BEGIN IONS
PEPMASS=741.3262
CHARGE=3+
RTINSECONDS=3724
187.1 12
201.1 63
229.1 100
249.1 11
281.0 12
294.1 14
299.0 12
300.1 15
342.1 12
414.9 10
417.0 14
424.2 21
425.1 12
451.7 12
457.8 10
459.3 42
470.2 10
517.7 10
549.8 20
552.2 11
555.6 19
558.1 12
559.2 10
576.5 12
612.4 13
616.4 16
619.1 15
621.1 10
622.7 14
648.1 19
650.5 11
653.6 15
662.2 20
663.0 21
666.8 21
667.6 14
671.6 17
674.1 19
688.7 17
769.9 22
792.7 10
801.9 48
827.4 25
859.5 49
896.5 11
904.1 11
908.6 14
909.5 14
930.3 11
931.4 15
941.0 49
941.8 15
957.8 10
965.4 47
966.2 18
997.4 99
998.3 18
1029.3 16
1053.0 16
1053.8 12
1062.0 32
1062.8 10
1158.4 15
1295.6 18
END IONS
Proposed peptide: VELYDGSYHEVDSSEM[Oxidation]AFK (firm)
Formula: C97H140N22O36S
Theoretical neutral mass: 2220.9521 Da
Precursor mass error: +2.1 ppm
Matched intensity: 41%
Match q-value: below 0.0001
From protein: Elongation factor G (fusA, D6GR12)
Precursor neutral mass: 2220.957 Da
Order taken from the database: G6-Y8, E10-V11, D12-A17, F18-K19
Annotated peaks: 201.1 a2+ | 229.1 b2+ | 294.1 y2+ | 342.1 b3+ | 648.1 y11++ | 801.9 y14++ | 859.5 y15++ | 930.3 y8+ | 941.0 y16++ | 997.4 y17++ | 1029.3 y9+ or b18-H2O++ | 1062.0 y18++ | 1158.4 y10+ | 1295.6 y11+

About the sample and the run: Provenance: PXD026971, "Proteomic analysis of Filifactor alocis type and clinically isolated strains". The material is from Filifactor alocis. Sample details: material: cells; medium: fastidious anaerobe agar; time: 3 days; extract: tryptic digest (PreOmics iST). enzyme=trypsin. Instrument used: Orbitrap Fusion. Fragmentation used: HCD. MS2 resolution: low (0.5 m/z tolerance).